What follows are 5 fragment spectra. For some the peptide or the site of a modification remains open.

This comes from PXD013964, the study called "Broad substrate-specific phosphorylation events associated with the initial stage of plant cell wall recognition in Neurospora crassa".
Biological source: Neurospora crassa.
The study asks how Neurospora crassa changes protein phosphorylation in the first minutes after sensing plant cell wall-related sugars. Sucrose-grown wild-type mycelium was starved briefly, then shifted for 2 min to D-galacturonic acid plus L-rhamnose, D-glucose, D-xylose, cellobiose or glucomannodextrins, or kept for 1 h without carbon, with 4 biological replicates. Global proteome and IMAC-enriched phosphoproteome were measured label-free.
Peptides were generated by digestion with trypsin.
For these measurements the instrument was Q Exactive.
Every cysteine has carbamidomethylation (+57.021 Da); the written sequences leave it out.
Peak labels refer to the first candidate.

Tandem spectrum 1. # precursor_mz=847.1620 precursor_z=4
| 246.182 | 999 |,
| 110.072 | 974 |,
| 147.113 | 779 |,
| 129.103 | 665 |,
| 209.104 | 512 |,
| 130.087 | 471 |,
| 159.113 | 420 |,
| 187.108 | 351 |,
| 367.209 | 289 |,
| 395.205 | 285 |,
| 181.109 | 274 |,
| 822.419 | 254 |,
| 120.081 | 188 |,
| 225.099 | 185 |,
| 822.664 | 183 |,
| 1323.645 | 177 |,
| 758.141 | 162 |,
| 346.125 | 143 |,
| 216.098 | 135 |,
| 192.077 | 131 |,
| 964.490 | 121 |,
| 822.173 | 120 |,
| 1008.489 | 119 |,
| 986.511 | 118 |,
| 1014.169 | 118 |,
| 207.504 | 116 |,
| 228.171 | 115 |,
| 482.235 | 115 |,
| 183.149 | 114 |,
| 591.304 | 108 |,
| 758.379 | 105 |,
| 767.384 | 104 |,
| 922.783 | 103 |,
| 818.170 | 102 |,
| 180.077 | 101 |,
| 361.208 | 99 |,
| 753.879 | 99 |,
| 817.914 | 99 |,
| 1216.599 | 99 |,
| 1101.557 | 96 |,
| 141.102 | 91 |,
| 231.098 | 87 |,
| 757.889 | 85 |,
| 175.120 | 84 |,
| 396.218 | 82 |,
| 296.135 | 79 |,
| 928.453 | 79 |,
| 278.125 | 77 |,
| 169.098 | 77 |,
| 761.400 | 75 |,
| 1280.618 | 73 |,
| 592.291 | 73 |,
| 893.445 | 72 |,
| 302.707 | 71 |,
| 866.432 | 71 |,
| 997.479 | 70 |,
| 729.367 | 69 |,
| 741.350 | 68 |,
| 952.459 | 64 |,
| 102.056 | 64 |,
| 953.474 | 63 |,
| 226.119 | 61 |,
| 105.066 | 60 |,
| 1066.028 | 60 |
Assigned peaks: 147.113 y1 +K, 246.182 y2 +V, 361.208 y3 +D, 181.109 y3^2, 591.304 y5 +TE, 761.400 y7 +AV, 986.511 y9 +PQ, 187.108 b2 +SV, 395.205 b4 +AH, 482.235 b5 +S, 1008.489 b28^3, 129.103 y1-18, 130.087 y1-17, 228.171 y2-18, 169.098 b2-18, 592.291 b6-18, 159.113 a2, 367.209 a4, 822.173 p-98^4, 209.104 internal-AH, 216.098 internal-SQ, 225.099 internal-HS, 226.119 internal-PQ, 231.098 internal-TE, 278.125 internal-AHS-18, 296.135 internal-AHS, 346.125 internal-TED, 102.056 E immonium, 110.072 H immonium, 822.419 p-98^4 13C, 822.664 p-98^4 13C2
Proposed peptides:
- SVAHSQT(ph)EAGSLIAERPRPESNPQAVTEDVK with an M+2 precursor [45%]
- SVAHSQTEAGS(ph)LIAERPRPESNPQAVTEDVK with an M+2 precursor [20%]
- SVAHSQTEAGSLIAERPRPES(ph)NPQAVTEDVK with an M+2 precursor [15%]
- SVAHS(ph)QTEAGSLIAERPRPESNPQAVTEDVK with an M+2 precursor [10%]
- another sequence or form [10%]
Observed mass: 3384.619 Da (M+2 peak)

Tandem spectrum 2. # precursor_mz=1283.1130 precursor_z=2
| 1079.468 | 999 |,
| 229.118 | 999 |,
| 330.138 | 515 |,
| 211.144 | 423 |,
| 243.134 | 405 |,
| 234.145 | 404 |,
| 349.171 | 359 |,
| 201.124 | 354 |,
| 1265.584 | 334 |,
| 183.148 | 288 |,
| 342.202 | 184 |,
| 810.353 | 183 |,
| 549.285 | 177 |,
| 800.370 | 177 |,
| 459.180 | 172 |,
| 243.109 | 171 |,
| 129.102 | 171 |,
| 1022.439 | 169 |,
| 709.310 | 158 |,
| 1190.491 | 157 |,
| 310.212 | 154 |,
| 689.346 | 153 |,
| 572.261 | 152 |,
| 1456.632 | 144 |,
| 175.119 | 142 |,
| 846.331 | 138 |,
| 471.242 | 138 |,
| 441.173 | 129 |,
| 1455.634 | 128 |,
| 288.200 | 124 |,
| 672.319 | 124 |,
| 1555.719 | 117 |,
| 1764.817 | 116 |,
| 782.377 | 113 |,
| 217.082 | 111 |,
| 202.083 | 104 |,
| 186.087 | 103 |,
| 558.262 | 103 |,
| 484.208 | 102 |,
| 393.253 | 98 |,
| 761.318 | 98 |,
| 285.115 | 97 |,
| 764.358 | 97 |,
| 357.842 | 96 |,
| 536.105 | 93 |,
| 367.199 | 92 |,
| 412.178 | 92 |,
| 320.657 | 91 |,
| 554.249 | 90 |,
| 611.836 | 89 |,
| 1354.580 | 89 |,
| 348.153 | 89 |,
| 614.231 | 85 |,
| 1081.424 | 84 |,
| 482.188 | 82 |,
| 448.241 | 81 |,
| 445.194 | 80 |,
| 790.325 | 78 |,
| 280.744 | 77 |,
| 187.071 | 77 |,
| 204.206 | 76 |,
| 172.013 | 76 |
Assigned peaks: 234.145 y2 +SK, 349.171 y3 +D, 448.241 y4 +V, 549.285 y5 +T, 709.310 y6 +C, 810.353 y7 +T, 1022.439 y9 +PD, 1079.468 y10 +G, 1354.580 y12 +FQ, 1455.634 y13 +T, 1764.817 y16 +PIV, 229.118 b2 +VE, 342.202 b3 +I, 471.242 b4 +E, 672.319 b7 +SGG, 800.370 b8 +Q, 129.102 y1-18, 1190.491 y11-17, 782.377 b8-18, 201.124 a2, 183.148 internal-PI-28, 186.087 internal-GQ, 202.083 internal-SGG, 211.144 internal-PI, 217.082 internal-ES, 243.109 internal-GGQ, 243.134 internal-EI, 310.212 internal-PIV, 330.138 internal-SGGQ, 1456.632 y13 13C
Proposed peptides:
- VEIESGGQPIVTFQGPDTCTVDSK with an M+1 precursor [99%]
Calculated mass: 2563.2112 Da; Observed mass: 2564.211 Da (M+1 peak); Order taken from the database: V1-E2, S5-G7, P9-V11, F13-Q14, P16-D17, S23-K24

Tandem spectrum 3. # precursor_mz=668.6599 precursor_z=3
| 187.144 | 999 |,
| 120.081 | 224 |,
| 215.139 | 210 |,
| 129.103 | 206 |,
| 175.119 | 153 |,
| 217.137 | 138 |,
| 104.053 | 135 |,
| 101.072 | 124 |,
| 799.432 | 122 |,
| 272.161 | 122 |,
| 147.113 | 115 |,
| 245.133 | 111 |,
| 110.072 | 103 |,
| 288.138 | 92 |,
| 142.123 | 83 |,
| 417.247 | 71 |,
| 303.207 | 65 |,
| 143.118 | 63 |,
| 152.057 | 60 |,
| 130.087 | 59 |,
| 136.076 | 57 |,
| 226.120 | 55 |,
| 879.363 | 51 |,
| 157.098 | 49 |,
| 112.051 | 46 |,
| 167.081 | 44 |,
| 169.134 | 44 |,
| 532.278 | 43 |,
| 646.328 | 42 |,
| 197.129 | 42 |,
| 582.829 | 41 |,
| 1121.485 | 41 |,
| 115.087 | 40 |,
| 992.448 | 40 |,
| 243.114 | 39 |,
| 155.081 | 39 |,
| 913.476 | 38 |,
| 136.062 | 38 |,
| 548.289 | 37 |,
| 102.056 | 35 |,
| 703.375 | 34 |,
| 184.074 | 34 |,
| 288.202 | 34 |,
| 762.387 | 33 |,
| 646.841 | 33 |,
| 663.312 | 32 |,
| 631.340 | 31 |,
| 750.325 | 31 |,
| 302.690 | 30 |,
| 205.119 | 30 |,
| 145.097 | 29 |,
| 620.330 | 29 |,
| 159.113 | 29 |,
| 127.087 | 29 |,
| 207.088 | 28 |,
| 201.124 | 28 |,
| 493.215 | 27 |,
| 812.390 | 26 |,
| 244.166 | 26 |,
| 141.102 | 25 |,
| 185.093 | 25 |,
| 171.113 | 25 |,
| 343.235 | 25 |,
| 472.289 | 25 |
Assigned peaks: 147.113 y1 +K, 303.207 y3 +GV, 417.247 y4 +N, 532.278 y5 +D, 631.340 y6 +V, 799.432 y8 +PA, 913.476 y9 +N, 215.139 b2 +TI, 272.161 b3 +G, 129.103 y1-18, 130.087 y1-17, 646.328 y13-98^2, 197.129 b2-18, 187.144 a2, 244.166 a3, 143.118 internal-IG-28, 157.098 internal-GV, 171.113 internal-IG, 217.137 internal-MI-28, 245.133 internal-MI, 288.138 internal-GVM, 104.053 M immonium, 110.072 H immonium
Proposed peptides:
- TIGVMITAS(ph)HNPAVDNGVK [60%]
- TIGVMIT(ph)ASHNPAVDNGVK [40%]
Observed mass: 2002.958 Da

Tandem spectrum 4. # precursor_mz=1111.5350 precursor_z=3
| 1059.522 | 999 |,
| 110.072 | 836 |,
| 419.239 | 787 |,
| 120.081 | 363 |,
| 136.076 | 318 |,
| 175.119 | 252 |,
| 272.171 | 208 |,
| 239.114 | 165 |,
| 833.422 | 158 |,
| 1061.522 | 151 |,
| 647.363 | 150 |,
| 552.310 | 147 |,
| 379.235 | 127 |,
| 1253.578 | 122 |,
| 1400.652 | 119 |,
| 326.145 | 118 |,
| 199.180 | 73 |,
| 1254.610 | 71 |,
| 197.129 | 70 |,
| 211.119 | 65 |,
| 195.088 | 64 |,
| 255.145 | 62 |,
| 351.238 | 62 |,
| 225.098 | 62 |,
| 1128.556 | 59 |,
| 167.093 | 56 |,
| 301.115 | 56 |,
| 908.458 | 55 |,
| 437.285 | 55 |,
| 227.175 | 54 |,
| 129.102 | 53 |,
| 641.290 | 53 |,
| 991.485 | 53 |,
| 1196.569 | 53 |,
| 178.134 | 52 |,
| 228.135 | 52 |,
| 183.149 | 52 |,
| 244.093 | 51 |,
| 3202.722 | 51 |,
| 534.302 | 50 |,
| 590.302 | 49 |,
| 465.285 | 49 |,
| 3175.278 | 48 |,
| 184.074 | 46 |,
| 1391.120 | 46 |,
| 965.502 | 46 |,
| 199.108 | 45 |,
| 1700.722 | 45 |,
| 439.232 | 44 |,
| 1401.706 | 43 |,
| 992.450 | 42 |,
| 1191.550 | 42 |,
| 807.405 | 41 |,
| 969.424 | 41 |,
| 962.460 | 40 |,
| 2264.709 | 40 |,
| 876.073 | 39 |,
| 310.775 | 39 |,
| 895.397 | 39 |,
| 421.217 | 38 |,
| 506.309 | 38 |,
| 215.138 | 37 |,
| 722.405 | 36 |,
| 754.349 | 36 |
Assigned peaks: 175.119 y1 +R, 272.171 y2 +P, 419.239 y3 +F, 647.363 y5 +LD, 833.422 y6 +W, 962.460 y7 +E, 1059.522 y8 +P, 1196.569 y9 +H, 1400.652 y11 +FG, 227.175 b2 +LL, 465.285 b4 +TH, 552.310 b5 +S, 965.502 b10, 1128.556 b11 +Y, 255.145 y2-17, 534.302 b5-18, 807.405 b15-18^2, 199.180 a2, 437.285 a4, 167.093 internal-GH-28, 195.088 internal-GH, 197.129 internal-LT-18, 211.119 internal-TH-28, 215.138 internal-LT, 225.098 internal-HS, 228.135 internal-LN, 239.114 internal-TH, 244.093 internal-NE, 301.115 internal-EGN, 326.145 internal-THS, 439.232 internal-LTHS, 641.290 internal-PEWLD, 110.072 H immonium, 120.081 F immonium, 136.076 Y immonium
Proposed peptides:
- LLTHSLGGEGYLNFEGNEFGHPEWLDFPR with an M+1 precursor [55%]
- LLTHSLGGEGYLNFEGN(deam)EFGHPEWLDFPR [20%]
- LLTHSLGGEGYLN(deam)FEGNEFGHPEWLDFPR [20%]
Observed mass: 3331.583 Da (M+1 peak)

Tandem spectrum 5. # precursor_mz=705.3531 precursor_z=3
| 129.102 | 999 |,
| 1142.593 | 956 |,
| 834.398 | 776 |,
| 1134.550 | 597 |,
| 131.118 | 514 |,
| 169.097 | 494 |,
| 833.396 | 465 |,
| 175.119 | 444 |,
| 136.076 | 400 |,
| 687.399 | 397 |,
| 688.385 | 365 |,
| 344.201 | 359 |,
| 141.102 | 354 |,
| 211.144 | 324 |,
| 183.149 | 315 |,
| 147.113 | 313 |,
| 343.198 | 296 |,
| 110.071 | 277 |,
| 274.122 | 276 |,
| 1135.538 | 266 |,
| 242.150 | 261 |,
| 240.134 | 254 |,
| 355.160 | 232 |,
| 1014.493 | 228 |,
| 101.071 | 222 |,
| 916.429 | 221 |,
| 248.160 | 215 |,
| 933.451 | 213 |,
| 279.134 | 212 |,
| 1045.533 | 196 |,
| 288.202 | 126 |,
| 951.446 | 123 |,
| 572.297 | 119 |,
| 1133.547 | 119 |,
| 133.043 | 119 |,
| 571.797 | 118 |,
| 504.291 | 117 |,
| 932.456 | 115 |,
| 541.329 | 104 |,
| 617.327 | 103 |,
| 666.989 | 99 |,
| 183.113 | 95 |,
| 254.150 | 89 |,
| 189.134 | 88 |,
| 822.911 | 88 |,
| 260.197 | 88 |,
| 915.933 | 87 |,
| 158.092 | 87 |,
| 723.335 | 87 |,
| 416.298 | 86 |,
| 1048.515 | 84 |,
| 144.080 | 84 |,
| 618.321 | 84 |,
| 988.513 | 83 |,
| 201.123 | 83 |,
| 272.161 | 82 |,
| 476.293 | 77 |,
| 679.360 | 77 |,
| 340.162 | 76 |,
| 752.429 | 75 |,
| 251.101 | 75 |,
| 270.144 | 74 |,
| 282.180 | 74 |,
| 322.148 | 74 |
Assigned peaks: 147.113 y1 +K, 416.298 y3 +LR, 988.513 y9, 1045.533 y10 +G, 1142.593 y11 +P, 571.797 y11^2, 679.360 y13^2 +SK, 822.911 y16^2 +GDD, 915.933 y18^2 +AD, 951.446 y19^2 +A, 666.989 y20^3 +P, 211.144 b2 +LP, 282.180 b3 +A, 129.102 y1-18, 183.149 a2, 572.297 y11^2 13C, 916.429 y18^2 13C
Proposed peptides:
- LPAADGDDSKPGPSAMGELRK with an M+2 precursor [90%]
Calculated mass: 2111.0317 Da; Observed mass: 2113.037 Da (M+2 peak); Order taken from the database: A4-D5, G6-D8, S9-K10, P13-E18, L19-R20